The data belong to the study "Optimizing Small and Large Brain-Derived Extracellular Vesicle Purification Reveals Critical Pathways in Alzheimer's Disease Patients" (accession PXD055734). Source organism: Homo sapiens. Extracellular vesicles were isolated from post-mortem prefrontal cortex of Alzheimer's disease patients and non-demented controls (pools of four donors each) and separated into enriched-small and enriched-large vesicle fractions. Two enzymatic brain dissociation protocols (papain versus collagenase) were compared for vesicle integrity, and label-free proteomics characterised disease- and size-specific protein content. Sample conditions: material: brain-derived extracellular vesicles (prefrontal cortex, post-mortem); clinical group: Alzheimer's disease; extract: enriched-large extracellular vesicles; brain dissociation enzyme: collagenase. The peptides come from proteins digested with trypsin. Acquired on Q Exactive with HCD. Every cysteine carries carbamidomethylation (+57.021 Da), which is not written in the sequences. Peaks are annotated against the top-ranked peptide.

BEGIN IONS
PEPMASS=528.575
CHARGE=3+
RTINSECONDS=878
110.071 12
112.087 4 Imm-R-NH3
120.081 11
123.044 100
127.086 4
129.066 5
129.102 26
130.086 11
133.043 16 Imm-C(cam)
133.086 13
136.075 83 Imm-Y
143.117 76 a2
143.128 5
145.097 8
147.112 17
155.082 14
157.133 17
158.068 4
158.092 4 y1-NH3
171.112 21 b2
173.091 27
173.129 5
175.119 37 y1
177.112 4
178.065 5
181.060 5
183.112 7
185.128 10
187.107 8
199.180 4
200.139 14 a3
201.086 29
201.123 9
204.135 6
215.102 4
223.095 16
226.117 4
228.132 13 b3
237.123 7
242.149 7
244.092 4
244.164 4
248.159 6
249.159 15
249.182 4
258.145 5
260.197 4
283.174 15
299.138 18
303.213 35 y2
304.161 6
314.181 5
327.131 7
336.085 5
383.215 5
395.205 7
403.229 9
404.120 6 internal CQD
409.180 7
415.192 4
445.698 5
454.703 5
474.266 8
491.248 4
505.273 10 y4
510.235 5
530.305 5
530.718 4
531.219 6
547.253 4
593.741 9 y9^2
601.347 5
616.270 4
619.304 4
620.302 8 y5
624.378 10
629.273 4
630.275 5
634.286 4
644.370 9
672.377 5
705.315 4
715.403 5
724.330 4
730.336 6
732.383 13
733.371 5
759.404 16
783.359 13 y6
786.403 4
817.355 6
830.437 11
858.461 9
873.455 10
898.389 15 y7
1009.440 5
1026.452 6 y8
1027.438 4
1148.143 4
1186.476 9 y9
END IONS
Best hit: AVGGICQDYDSDKR
Estimated probability: 99%
Mods: only the fixed ones
Bond coverage: 10 of 13
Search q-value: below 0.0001
Protein: Copine-6 (CPNE6, O95741)
Position in protein: 343-356
Protein's organism: Homo sapiens
Precursor neutral mass: 1582.703 Da